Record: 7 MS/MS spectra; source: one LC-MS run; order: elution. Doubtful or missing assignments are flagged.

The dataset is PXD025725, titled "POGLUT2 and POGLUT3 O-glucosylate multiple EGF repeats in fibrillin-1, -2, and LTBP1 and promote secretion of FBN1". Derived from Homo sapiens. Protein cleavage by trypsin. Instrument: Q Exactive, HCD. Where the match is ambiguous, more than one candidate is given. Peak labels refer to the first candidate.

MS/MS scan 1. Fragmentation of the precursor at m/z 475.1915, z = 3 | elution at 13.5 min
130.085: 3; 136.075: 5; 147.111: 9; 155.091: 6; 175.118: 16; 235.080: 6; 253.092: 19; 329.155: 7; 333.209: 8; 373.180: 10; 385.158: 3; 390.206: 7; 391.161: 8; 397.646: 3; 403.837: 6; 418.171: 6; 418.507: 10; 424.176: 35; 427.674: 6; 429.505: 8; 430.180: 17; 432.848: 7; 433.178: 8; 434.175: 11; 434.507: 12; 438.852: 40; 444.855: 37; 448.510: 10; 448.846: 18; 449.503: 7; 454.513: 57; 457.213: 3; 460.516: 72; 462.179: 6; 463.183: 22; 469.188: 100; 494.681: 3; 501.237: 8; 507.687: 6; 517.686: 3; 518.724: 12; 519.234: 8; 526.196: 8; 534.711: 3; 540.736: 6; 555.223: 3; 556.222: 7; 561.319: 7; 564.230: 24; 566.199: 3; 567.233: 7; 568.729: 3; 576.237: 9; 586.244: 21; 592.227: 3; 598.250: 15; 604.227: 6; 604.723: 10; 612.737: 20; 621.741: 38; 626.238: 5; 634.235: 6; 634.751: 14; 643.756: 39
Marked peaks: nothing assigned
Candidates: no reliable match

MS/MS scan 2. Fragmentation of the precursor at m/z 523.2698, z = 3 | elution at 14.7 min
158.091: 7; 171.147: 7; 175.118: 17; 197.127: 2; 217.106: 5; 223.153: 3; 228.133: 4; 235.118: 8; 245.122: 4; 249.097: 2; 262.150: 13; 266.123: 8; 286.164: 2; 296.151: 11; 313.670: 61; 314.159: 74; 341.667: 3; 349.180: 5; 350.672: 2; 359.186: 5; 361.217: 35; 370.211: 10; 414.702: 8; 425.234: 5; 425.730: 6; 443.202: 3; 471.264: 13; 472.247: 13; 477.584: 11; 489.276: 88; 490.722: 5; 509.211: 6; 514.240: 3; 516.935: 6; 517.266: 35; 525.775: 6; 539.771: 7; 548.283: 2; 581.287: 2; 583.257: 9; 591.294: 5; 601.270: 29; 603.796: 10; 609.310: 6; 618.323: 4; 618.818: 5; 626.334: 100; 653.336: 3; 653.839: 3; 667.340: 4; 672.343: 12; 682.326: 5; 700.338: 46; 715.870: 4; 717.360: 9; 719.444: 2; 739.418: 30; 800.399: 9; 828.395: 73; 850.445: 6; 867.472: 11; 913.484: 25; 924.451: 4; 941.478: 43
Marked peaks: 175.12 [y1 +R] | 262.15 [y2 +S] | 361.22 [y3 +V] | 489.28 [y4 +Q] | 626.33 [y5 +H] | 313.67 [y5²⁺] | 739.42 [y6 +I] | 370.21 [y6²⁺] | 850.45 [y7 +Q(-nh3)] | 425.73 [y7²⁺] | 618.82 [y11²⁺] | 667.34 [y12²⁺ +P] | 715.87 [y13²⁺ +P] | 477.58 [y13³⁺] | 235.12 [b2 +HP] | 158.09 [y1-NH3] | 245.12 [y2-NH3] | 471.26 [y4-H2O] | 472.25 [y4-NH3] | 609.31 [y5-NH3] | 217.11 [b2-H2O] | 314.16 [b3-H2O] | 443.20 [b4-H2O] | 514.24 [b5-H2O] | 601.27 [b6-H2O] | 700.34 [b7-H2O] | 350.67 [b7-H2O²⁺] | 924.45 [b9-H2O] | 517.27 [precursor-H2O³⁺] | 228.13 [int QV] | 266.12 [int HQ] | 581.29 [int PPEASV]
Candidates:
* HPPEASVQ(-nh3)IHQVSR (fair)

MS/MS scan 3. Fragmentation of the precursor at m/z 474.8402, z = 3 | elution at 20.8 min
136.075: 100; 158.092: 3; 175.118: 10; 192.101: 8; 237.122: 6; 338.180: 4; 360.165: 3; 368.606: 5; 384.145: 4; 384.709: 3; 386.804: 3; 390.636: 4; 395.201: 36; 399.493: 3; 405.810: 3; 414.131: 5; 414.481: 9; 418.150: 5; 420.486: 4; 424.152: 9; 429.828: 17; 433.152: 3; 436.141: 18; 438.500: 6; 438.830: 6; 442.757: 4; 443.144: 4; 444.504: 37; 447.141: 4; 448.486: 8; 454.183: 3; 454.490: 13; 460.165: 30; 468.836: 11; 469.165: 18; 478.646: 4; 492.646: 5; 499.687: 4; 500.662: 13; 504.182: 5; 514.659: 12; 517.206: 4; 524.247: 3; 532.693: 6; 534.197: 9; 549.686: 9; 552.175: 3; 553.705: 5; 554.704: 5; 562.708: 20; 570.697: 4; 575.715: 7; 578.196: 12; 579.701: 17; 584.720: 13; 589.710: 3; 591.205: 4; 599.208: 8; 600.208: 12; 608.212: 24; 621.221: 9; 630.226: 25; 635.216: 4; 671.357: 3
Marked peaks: 175.12 [y1 +R] | 338.18 [y2 +Y] | 395.20 [y3 +G] | 443.14 [y6²⁺ +C(cam)YE(ca)] | 499.69 [y7²⁺ +I] | 579.70 [y8²⁺ +C(cam)] | 386.80 [y8³⁺] | 630.23 [y9²⁺ +T] | 420.49 [y9³⁺] | 158.09 [y1-NH3] | 570.70 [y8-H2O²⁺] | 621.22 [y9-H2O²⁺] | 237.12 [a2] | 468.84 [precursor-H2O³⁺] | 469.17 [precursor-NH3³⁺] | 136.08 [Imm-Y]
Candidates:
* YTC(cam)IC(cam)YEGYR with a calcium ion in place of two protons (+37.947 Da) (unlocalised) (good)

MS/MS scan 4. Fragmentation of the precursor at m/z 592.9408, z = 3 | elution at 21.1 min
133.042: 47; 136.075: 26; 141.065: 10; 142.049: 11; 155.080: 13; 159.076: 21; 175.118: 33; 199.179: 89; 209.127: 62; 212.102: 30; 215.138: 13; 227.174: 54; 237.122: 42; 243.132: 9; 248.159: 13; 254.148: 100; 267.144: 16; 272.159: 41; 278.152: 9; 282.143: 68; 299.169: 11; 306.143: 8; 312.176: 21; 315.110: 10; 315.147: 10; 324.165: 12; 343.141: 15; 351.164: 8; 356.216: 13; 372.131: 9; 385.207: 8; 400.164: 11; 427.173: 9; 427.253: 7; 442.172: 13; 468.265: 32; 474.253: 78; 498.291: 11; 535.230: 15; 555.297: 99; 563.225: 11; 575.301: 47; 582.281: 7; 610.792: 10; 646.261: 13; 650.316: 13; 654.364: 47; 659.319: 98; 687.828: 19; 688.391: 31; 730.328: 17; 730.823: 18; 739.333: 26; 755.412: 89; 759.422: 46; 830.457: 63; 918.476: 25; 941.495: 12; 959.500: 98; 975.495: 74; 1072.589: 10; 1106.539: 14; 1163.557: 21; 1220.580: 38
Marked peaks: 175.12 [y1 +R] | 312.18 [y2 +H] | 468.27 [y4 +GV] | 555.30 [y5 +S] | 278.15 [y5²⁺] | 654.36 [y6 +V] | 755.41 [y7 +T] | 918.48 [y8 +Y] | 975.50 [y9 +G] | 1106.54 [y10 +M] | 1163.56 [y11 +G] | 582.28 [y11²⁺] | 1220.58 [y12 +G] | 610.79 [y12²⁺] | 659.32 [y13²⁺ +P] | 739.33 [y14²⁺ +C(cam)] | 650.32 [y13-H2O²⁺] | 730.33 [y14-H2O²⁺] | 730.82 [y14-NH3²⁺] | 282.14 [b2-H2O] | 442.17 [b3-H2O] | 159.08 [a1] | 272.16 [a2] | 155.08 [int PG] | 212.10 [int PGG] | 315.11 [int C(cam)PG] | 343.14 [int PGGM] | 372.13 [int C(cam)PGG] | 400.16 [int PGGMG] | 563.23 [int PGGMGY] | 133.04 [Imm-C(cam)] | 136.08 [Imm-Y]
Candidates:
* E(cam)IC(cam)PGGMGYTVSGVHR (tentative)
* (cam)-EIC(cam)PGGMGYTVSGVHR (speculative)
Too few site-determining ions to place the modification firmly.

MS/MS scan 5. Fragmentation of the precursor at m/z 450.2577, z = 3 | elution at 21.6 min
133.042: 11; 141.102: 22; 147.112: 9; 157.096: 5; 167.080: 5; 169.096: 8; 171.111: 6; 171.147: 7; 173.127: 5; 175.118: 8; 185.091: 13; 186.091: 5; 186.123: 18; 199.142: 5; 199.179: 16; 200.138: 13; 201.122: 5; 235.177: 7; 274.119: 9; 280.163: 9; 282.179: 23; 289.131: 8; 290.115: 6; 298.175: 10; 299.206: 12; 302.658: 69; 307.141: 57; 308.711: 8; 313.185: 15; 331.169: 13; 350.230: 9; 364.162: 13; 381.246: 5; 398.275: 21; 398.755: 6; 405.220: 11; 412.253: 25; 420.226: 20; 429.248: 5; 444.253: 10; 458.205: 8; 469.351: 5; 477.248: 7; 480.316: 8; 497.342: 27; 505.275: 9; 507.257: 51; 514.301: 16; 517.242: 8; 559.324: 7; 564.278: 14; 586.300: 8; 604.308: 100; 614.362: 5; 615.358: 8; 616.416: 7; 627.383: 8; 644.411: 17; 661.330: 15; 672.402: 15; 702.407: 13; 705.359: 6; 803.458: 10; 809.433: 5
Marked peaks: 147.11 [y1 +K] | 307.14 [y2 +C(cam)] | 420.23 [y3 +I] | 507.26 [y4 +S] | 604.31 [y5 +P] | 302.66 [y5²⁺] | 705.36 [y6 +T] | 171.11 [b1 +(cam)-I] | 299.21 [b2 +K] | 398.28 [b3 +V] | 497.34 [b4 +V] | 644.41 [b5 +F] | 289.13 [y2-H2O] | 290.12 [y2-NH3] | 586.30 [y5-H2O] | 282.18 [b2-NH3] | 141.10 [b2-H2O²⁺] | 381.25 [b3-NH3] | 480.32 [b4-NH3] | 627.38 [b5-NH3] | 469.35 [a4] | 616.42 [a5] | 444.25 [precursor-H2O³⁺] | 157.10 [int PS-CO] | 167.08 [int PS-H2O] | 171.15 [int VV-CO] | 173.13 [int SI-CO] | 185.09 [int PS] | 199.14 [int VV] | 201.12 [int SI] | 274.12 [int IC(cam)] | 280.16 [int PSI-H2O] | 298.18 [int PSI] | 458.21 [int PSIC(cam)] | 133.04 [Imm-C(cam)]
Candidates:
* (cam)-IKVVFTPSIC(cam)K (fair)
* IK(cam)VVFTPSIC(cam)K (speculative)
Too few site-determining ions to place the modification firmly.

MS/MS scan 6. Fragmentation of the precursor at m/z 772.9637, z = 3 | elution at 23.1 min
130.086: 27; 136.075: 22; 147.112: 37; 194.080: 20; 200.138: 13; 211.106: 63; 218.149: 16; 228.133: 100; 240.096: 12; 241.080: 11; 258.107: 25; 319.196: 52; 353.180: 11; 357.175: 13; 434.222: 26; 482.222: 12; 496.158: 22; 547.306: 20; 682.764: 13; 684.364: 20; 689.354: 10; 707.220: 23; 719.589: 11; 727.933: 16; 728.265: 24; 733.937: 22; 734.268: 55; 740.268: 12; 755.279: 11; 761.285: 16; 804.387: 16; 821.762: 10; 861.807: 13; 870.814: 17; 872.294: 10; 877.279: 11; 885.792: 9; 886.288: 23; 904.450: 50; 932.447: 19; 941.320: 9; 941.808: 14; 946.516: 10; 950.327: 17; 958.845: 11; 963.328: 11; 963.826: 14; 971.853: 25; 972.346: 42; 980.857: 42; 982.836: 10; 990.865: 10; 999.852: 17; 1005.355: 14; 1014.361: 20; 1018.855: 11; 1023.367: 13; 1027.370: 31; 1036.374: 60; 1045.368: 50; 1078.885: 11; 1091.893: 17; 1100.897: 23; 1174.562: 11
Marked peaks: 147.11 [y1 +K] | 218.15 [y2 +A] | 319.20 [y3 +T] | 434.22 [y4 +D] | 547.31 [y5 +L] | 684.36 [y6 +H] | 904.45 [y8 +GY] | 740.27 [y12²⁺] | 870.81 [y14²⁺ +TC(cam)] | 980.86 [y16²⁺ +GY] | 1045.37 [y17²⁺ +E] | 228.13 [b2 +VQ] | 357.18 [b3 +E] | 885.79 [b14²⁺] | 999.85 [b16²⁺ +LD] | 130.09 [y1-NH3] | 861.81 [y14-H2O²⁺] | 971.85 [y16-H2O²⁺] | 972.35 [y16-NH3²⁺] | 1036.37 [y17-H2O²⁺] | 1100.90 [y18-NH3²⁺] | 211.11 [b2-NH3] | 877.28 [b14-NH3²⁺] | 200.14 [a2] | 240.10 [int QE-H2O] | 258.11 [int QE] | 136.08 [Imm-Y]
Candidates:
* VQEGYTC(cam)DC(cam)FDGYHLDTAK plus a calcium ion in place of two protons (+37.947 Da), site not determined (good)

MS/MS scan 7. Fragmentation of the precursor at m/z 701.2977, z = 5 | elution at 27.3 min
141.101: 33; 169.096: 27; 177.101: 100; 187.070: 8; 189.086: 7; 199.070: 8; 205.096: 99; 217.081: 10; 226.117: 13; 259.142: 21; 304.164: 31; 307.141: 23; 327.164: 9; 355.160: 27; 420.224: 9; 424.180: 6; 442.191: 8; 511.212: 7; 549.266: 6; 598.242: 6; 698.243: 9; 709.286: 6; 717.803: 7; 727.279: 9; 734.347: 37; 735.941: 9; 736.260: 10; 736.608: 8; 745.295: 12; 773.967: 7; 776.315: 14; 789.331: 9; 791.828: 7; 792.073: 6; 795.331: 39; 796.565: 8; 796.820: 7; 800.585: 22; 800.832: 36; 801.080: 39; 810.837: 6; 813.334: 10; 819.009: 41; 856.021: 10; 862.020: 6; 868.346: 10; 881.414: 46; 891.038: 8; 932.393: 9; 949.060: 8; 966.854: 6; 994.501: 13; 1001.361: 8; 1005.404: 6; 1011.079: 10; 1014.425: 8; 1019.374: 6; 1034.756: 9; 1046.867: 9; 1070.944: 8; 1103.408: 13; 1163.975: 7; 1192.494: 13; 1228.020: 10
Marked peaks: 307.14 [y2 +C(cam)K] | 420.22 [y3 +I] | 549.27 [y4 +E] | 734.35 [y6 +GQ] | 881.41 [y7 +F] | 994.50 [y8 +L] | 717.80 [y11²⁺ +E(ca)C(cam)L] | 810.84 [y13²⁺ +AD] | 868.35 [y14²⁺ +D] | 932.39 [y15²⁺ +K] | 1070.94 [y17²⁺ +NY] | 1163.98 [y19²⁺ +GE] | 776.32 [y19³⁺] | 1192.49 [y20²⁺ +G] | 795.33 [y20³⁺] | 1228.02 [y21²⁺ +A] | 819.01 [y21³⁺] | 862.02 [y22³⁺ +E] | 891.04 [y23³⁺ +S] | 949.06 [y25³⁺ +SS] | 1011.08 [y27³⁺ +GE] | 1034.76 [y28³⁺ +A] | 205.10 [b2 +GF] | 304.16 [b3 +V] | 709.29 [y11-NH3²⁺] | 1005.40 [y16-NH3²⁺] | 177.10 [a2] | 141.10 [int PA-CO] | 169.10 [int PA] | 187.07 [int GE] | 189.09 [int ES-CO] | 199.07 [int ES-H2O] | 217.08 [int ES] | 226.12 [int PAG] | 355.16 [int PAGE] | 442.19 [int PAGES]
Candidates:
* GFVPAGESSSEAGGENYKDADEC(cam)LLFGQEIC(cam)K with a calcium ion in place of two protons (+37.947 Da); the site is not settled (good)